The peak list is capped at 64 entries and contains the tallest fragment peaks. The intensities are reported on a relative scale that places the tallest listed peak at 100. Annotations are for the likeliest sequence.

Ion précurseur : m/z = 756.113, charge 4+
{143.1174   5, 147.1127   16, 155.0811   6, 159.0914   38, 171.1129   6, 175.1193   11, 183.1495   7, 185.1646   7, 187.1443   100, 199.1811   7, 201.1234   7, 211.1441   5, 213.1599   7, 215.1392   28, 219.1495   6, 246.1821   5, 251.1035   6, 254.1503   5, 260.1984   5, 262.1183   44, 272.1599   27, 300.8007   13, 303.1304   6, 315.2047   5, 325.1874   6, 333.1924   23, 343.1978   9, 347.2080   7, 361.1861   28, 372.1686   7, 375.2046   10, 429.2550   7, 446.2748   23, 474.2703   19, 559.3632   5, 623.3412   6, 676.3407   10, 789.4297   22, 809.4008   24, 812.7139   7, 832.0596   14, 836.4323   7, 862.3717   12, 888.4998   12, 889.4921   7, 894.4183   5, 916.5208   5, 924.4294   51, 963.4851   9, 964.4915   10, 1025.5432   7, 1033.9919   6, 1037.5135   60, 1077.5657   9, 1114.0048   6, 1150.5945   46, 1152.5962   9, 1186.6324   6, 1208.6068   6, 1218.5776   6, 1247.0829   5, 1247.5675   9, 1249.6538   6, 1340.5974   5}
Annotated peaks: {"147.1127": "y1", "159.0914": "imm(W)", "187.1443": "a2", "215.1392": "b2", "254.1503": "b3-H2O", "260.1984": "y2", "272.1599": "b3", "315.2047": "a4", "325.1874": "b4-H2O", "343.1978": "b4", "372.1686": "int GAWG", "676.3407": "y5", "789.4297": "y6", "812.7139": "y20^3+", "888.4998": "y7", "1025.5432": "y8", "1218.5776": "y20^2+", "1247.0829": "y21^2+"}
Candidates, best first:
1. TLGAWGPLC(+57.02)SSHWDIEDAHVLC(+57.02)QQLK (fairly confident)
Molecular formula: C133H201N37O40S2 | Backbone bonds with an ion: 11 of 25 | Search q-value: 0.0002 | Taxon: Rattus norvegicus | Neutral mass: 3020.423 Da

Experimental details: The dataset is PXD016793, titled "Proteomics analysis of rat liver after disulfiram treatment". The analysed material came from Rattus norvegicus. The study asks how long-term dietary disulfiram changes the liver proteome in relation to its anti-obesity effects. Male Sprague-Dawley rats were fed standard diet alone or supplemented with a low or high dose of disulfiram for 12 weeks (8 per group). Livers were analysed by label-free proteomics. The sample: strain: Sprague-Dawley; material: liver; treatment: disulfiram; dose: 100 mg/kg body weight; medium: standard diet; time: 12 weeks. Proteolysis was carried out with trypsin. The spectra come from Q Exactive, and fragmentation was by HCD.